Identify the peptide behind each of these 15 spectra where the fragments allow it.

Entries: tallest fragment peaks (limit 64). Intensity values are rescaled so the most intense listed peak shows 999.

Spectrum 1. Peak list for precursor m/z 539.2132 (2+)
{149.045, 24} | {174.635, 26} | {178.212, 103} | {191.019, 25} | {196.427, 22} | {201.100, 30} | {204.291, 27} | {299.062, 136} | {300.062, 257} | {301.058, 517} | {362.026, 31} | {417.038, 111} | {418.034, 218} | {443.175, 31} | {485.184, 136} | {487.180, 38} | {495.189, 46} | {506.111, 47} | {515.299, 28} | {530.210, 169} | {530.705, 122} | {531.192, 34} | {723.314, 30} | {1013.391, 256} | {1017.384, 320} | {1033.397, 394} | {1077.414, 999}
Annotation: no assignments
Candidate: no confident match

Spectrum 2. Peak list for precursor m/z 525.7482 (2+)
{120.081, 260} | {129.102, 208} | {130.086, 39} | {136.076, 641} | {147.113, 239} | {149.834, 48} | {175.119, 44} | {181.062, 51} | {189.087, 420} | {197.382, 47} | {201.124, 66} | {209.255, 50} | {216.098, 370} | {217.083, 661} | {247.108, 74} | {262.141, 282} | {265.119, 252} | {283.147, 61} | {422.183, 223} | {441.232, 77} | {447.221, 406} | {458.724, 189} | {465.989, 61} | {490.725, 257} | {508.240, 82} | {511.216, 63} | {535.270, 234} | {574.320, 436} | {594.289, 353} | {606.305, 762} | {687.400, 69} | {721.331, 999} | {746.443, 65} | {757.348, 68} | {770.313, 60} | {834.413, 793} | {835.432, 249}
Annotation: y1 = 175.12, a2 = 189.09, b2 = 217.08, y3 = 422.18, y4 = 535.27, y5 = 606.31, y6 = 721.33, y7 = 834.41
Candidate: SELDAIC(+57.02)SR, probability 98%
Calculated mass: 1049.4812 Da
Residues the ladder does not order: S1-E2, C7-S8

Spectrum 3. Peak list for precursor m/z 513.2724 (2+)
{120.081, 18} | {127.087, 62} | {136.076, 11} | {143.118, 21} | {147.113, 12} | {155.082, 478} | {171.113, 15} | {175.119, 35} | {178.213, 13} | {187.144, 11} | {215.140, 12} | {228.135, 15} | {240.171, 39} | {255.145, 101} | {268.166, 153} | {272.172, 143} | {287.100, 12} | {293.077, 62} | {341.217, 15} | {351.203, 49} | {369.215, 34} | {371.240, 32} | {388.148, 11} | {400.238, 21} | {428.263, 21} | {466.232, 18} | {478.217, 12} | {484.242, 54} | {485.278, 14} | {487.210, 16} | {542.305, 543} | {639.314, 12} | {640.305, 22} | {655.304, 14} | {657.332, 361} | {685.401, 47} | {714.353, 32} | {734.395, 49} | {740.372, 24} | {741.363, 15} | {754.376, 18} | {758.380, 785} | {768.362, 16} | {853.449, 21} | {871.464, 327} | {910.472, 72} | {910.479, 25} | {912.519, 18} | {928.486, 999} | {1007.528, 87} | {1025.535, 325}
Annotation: no assignments
Candidate: none found

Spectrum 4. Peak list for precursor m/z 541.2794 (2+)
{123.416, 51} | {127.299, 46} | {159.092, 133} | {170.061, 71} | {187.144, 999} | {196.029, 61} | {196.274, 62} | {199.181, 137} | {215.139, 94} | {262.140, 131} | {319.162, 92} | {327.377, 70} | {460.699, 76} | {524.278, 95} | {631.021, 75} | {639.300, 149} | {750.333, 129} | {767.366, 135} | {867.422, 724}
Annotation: no assignments
Candidate: not identified

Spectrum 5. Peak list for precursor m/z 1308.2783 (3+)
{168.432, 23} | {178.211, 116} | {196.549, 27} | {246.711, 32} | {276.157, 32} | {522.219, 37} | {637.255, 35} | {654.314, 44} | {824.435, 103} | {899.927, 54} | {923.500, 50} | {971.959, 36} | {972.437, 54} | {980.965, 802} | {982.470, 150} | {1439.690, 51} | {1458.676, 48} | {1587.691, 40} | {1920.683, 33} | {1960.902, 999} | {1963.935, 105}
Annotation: no assignments
Candidate: no peptide assigned

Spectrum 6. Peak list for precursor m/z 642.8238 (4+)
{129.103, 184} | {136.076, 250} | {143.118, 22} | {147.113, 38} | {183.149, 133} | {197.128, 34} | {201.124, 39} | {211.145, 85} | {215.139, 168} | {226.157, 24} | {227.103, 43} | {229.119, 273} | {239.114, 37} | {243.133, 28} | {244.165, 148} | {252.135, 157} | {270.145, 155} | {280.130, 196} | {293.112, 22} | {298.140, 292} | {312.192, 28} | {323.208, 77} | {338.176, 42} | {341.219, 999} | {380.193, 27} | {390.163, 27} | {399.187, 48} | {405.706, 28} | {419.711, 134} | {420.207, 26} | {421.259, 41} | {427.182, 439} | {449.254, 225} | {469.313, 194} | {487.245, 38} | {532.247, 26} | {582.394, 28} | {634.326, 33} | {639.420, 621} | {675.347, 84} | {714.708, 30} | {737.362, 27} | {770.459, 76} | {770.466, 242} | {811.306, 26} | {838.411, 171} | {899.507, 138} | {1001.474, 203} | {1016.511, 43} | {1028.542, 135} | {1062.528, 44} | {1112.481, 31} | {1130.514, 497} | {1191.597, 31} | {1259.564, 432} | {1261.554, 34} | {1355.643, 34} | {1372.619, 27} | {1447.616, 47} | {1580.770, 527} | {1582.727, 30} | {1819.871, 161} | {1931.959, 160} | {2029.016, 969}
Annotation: no assignments
Candidate: no reliable match

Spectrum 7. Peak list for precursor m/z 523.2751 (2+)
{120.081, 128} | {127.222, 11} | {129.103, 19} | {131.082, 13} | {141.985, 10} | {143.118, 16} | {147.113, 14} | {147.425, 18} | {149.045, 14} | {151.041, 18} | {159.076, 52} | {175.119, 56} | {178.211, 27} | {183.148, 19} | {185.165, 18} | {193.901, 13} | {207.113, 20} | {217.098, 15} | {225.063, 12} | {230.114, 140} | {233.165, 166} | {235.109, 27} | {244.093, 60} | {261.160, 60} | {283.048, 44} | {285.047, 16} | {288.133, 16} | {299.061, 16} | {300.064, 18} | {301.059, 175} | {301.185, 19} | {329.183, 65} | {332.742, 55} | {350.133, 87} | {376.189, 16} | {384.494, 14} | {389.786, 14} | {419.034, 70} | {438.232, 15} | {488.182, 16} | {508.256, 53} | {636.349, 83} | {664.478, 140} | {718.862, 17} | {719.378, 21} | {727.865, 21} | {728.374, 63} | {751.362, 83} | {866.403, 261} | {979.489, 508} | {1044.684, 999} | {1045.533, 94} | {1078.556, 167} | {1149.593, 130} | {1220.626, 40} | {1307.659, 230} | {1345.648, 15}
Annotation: no assignments
Candidate: unidentified

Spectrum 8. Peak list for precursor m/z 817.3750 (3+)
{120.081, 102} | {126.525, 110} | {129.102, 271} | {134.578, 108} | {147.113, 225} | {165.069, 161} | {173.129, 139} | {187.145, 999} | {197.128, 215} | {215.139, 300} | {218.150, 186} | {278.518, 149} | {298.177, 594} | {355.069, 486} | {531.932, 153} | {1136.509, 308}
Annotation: no assignments
Candidate: not identified

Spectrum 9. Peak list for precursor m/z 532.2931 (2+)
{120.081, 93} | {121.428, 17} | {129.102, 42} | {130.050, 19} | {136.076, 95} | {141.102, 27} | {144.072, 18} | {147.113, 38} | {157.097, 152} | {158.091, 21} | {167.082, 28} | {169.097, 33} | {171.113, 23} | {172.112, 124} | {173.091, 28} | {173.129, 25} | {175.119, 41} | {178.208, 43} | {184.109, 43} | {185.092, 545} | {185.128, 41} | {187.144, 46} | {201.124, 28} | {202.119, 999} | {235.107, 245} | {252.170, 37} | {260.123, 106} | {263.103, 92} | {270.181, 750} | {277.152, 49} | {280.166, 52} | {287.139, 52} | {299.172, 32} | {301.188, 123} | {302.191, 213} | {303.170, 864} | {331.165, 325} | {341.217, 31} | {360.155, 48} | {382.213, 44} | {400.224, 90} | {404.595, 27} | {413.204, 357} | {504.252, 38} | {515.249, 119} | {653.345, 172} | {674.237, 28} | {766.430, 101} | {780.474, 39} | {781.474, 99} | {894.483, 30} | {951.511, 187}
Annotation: no assignments
Candidate: no peptide assigned

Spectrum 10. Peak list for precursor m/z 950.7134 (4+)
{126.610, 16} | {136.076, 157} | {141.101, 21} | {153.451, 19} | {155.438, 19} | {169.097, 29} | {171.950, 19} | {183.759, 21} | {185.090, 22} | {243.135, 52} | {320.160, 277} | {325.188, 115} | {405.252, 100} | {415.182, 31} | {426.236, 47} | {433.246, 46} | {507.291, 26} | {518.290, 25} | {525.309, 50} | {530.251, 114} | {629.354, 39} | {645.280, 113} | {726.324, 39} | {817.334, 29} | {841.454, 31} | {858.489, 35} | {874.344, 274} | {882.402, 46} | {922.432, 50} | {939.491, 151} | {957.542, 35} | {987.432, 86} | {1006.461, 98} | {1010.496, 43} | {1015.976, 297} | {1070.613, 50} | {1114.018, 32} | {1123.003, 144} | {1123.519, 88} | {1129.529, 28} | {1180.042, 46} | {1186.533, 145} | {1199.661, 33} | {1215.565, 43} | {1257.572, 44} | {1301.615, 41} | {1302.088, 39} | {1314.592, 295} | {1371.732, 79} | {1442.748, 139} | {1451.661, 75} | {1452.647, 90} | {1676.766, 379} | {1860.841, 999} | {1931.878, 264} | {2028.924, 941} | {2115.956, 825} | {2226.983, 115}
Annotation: imm. Y = 136.08, PA-28 internal = 141.10, PA internal = 169.10, SP internal = 185.09, LE internal = 243.14, b3 = 320.16, PVQ internal = 325.19, a4 = 405.25, LEGD internal = 415.18, PVQT internal = 426.24, b4 = 433.25, y4 = 530.25, b6 = 629.35, y5 = 645.28, y15(2+) = 726.32, y7 = 817.33, b8-17 = 841.45, b8 = 858.49, y8 = 874.34, y18(2+) = 882.40, b9 = 957.54, y9 = 987.43, y21-17(2+) = 1006.46, b10 = 1070.61, y23-18(2+) = 1114.02, y23(2+) = 1123.00, y12 = 1186.53, b11 = 1199.66, y13 = 1257.57, y14 = 1314.59, b13 = 1371.73, b14 = 1442.75, y15 = 1451.66, y17 = 1676.77, y19 = 1860.84, y20 = 1931.88, y21 = 2028.92, y22 = 2115.96, y23-18 = 2226.98
Candidate: VGYLPVQTVLEGDALESPAPSPQHGAGAALGGDDMHSR, probability 99%
Calculated mass: 3798.8272 Da
From protein: Protein detached (LOC113501806, A0A7E5WEL5)
Residues the ladder does not order: V1-Y3, P5-V6, Q7-T8, G12-D13, P22-Q23, G27-A29, G32-D33, M35-R38

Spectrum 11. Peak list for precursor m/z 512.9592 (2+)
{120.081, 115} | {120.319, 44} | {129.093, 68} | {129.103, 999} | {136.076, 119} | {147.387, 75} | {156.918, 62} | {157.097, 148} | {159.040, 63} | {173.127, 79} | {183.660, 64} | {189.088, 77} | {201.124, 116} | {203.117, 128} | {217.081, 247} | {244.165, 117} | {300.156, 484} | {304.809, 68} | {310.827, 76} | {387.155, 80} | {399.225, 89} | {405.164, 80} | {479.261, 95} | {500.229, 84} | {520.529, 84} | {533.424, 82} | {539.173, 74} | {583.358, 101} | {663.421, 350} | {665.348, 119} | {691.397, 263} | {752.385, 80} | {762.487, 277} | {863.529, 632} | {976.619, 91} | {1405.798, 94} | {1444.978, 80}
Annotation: no assignments
Candidate: not identified

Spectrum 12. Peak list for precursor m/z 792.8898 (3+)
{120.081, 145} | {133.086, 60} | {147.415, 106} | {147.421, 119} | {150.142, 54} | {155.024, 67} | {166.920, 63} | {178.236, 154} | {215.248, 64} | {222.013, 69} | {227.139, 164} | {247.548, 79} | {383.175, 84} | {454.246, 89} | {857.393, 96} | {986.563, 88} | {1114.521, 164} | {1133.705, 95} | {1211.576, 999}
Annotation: no assignments
Candidate: none found

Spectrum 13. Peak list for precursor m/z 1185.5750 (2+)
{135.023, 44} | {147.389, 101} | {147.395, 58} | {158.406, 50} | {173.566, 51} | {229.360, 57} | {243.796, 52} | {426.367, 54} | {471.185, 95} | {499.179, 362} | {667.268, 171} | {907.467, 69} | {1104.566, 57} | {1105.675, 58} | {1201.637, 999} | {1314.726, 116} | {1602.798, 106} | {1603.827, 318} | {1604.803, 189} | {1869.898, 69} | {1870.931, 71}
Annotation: y10 = 1104.57, y11 = 1201.64, y15 = 1602.80
Candidate: AEFAFTTVAC(+57.02)APLPTATPEGYR, probability 60%

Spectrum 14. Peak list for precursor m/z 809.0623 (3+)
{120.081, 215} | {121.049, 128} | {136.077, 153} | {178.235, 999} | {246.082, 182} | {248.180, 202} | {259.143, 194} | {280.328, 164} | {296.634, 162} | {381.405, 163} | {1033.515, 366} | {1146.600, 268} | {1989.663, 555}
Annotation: imm. Y = 136.08, y9 = 1033.52, y10 = 1146.60
Candidate: EVMESRVGLDYIVEHAEYTGK, probability 60%

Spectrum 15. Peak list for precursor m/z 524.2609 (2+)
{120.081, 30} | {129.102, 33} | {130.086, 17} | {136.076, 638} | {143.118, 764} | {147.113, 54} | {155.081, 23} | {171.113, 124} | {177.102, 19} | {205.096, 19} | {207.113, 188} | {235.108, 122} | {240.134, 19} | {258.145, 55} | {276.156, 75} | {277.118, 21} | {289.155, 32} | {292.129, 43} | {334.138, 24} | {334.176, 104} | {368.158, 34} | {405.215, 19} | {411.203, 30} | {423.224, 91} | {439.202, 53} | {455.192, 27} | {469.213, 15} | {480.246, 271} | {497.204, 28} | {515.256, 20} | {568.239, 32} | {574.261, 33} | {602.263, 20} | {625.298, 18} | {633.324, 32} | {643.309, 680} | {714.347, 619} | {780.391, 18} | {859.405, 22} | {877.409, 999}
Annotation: imm. F = 120.08, y1-18 = 129.10, y1-17 = 130.09, imm. Y = 136.08, a2 = 143.12, y1 = 147.11, b2 = 171.11, GF-28 internal = 177.10, GF internal = 205.10, YA-28 internal = 207.11, YA internal = 235.11, y2-18 = 258.15, y2 = 276.16, FE internal = 277.12, AYG internal = 292.13, GFE internal = 334.14, b3 = 334.18, YGF internal = 368.16, b4 = 405.22, y3 = 423.22, YAYG internal = 455.19, y4 = 480.25, YGFE internal = 497.20, parent-18(2+) = 515.26, b6 = 625.30, y5 = 643.31, y6 = 714.35, y7-18 = 859.41, y7 = 877.41
Candidate: GIYAYGFEK, probability 90%
Calculated mass: 1046.5073 Da
Residues the ladder does not order: G1-I2

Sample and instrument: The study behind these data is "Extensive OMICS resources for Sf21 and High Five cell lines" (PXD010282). The study's record names Spodoptera frugiperda and Trichoplusia ni. The peptides come from proteins digested with trypsin. Where isotope peaks gave a fragment's charge, it was converted to its singly charged m/z.